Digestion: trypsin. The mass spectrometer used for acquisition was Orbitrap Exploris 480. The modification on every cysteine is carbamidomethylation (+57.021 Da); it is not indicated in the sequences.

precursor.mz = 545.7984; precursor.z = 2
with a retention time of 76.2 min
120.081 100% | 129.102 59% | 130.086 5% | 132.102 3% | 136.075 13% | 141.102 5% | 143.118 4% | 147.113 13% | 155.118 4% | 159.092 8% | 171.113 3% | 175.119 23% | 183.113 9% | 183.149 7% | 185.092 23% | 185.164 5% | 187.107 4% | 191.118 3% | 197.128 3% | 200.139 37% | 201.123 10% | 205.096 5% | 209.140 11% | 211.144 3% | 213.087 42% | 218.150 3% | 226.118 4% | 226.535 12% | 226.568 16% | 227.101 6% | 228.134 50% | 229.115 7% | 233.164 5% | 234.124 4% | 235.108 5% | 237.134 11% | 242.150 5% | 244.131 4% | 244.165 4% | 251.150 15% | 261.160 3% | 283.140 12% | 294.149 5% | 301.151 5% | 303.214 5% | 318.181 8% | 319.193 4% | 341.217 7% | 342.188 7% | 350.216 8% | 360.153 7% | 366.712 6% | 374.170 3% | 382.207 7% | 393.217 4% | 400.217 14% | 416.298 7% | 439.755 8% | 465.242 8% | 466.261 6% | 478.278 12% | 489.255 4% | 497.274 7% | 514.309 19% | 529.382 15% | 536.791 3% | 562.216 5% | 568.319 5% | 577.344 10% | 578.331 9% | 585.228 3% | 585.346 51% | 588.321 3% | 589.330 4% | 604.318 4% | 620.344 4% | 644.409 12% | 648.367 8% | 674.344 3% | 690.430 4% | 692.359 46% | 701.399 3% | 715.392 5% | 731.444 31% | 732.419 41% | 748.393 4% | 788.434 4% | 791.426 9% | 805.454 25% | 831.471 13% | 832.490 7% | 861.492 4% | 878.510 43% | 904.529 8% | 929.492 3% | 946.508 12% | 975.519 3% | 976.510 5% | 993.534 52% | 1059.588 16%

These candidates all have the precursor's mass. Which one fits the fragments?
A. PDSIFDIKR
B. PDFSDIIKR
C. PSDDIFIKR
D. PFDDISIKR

B, sequence PDFSDIIKR.

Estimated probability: 99%
Interpreted peaks:
120.081 imm F
175.119 y1
185.092 a2
213.087 b2
303.214 y2
360.153 b3
416.298 y3
439.755 y7++
497.274 y8++
529.382 y4
536.791 parent-H2O++
562.216 b5
644.409 y5
731.444 y6
878.510 y7
975.519 y8-H2O
976.510 y8-NH3
993.534 y8